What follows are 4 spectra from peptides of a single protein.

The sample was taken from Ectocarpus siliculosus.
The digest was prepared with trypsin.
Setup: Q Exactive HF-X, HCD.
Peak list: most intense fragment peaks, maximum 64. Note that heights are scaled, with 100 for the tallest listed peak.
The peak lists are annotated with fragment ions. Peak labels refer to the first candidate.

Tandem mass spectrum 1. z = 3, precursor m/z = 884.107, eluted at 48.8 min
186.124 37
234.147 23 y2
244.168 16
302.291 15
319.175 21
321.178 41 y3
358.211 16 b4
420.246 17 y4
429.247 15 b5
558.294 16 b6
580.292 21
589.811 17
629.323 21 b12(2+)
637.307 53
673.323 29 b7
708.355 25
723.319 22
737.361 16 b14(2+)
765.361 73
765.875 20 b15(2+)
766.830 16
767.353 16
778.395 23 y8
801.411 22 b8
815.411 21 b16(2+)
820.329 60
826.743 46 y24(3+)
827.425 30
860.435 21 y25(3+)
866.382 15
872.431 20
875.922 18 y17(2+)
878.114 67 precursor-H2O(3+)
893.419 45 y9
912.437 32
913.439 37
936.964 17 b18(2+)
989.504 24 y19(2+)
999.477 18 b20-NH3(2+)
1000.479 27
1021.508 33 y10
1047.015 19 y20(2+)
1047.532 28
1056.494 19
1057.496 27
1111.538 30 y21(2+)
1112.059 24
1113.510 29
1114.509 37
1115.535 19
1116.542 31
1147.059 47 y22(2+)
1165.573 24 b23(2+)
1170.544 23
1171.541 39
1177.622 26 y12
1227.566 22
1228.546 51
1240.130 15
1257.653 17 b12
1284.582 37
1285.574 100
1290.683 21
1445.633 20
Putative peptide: ATGKAEDKVEEVSEGVKDAASEVSSK 99%
Another precursor seems to contribute: FSSC[+57.0215]GGGGGSFGAGGGFGSR, charge 2, m/z 883.37; its peaks: 319.175: y3, 637.307: y7, 765.361: y9, 912.437: y10, 1056.494: y12, 1113.510: y13, 1284.582: y16

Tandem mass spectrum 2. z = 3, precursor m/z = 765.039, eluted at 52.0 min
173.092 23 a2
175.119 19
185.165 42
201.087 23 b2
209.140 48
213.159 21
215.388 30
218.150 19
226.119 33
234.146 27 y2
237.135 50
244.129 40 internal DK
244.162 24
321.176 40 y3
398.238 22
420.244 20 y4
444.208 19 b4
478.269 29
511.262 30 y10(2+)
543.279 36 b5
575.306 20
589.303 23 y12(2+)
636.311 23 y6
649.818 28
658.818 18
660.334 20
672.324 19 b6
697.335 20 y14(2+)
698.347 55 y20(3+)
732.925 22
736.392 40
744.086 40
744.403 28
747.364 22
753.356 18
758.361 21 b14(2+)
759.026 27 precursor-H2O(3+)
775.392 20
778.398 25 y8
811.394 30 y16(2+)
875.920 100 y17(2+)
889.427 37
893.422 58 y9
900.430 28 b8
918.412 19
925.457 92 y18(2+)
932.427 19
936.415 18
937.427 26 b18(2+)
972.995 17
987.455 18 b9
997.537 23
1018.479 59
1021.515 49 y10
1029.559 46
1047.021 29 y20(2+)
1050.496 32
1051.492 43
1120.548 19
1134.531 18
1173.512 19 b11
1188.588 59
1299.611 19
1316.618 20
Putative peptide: AEDKVEEVSEGVKDAASEVSSK 99%

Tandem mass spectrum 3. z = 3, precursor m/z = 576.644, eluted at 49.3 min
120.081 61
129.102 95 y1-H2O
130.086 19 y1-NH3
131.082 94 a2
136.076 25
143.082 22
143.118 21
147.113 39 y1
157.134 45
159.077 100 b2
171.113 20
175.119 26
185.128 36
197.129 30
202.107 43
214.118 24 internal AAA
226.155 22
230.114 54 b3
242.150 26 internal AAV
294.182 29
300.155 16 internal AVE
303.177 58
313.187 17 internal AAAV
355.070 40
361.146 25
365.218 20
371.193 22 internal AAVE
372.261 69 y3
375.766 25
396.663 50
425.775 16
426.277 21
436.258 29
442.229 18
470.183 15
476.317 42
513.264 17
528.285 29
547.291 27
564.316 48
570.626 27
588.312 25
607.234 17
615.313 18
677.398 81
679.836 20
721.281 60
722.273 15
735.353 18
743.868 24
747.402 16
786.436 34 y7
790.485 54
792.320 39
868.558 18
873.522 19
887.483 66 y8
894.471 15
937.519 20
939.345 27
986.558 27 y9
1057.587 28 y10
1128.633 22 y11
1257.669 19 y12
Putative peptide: SAAAAVEAAVTGEEVPKK 99%
Another precursor seems to contribute: KSEDM[+15.9949]NAM[+15.9949]IIQAAFK, charge 3, m/z 576.95; its peaks: 294.182: y2, 365.218: y3, 436.258: y4, 564.316: y5, 677.398: y6, 721.281: b6, 790.485: y7, 792.320: b7, 937.519: y8

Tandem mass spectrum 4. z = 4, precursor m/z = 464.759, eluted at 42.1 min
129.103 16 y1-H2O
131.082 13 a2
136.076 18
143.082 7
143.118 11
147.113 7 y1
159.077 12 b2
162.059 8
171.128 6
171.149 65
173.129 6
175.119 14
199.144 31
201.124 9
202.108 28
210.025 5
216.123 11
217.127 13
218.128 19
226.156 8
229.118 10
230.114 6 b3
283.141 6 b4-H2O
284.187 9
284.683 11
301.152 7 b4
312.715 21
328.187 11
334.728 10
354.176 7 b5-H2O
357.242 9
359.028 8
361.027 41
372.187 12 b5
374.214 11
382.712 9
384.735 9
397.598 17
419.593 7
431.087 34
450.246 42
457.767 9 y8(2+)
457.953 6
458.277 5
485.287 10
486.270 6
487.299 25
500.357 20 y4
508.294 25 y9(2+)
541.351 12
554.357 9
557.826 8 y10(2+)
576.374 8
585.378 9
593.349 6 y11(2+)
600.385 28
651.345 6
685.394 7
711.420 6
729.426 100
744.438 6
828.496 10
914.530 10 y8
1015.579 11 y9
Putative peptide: SAAAAVEAAVTGEEVPKKK 99%

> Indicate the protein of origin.
Uncharacterized protein (Esi_0020_0173, D8LI03).

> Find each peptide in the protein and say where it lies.
ATGKAEDKVEEVSEGVKDAASEVSSK (159-184), AEDKVEEVSEGVKDAASEVSSK (163-184), SAAAAVEAAVTGEEVPKK (198-215), SAAAAVEAAVTGEEVPKKK (198-216).

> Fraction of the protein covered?
Coverage 20% (45/230 residues).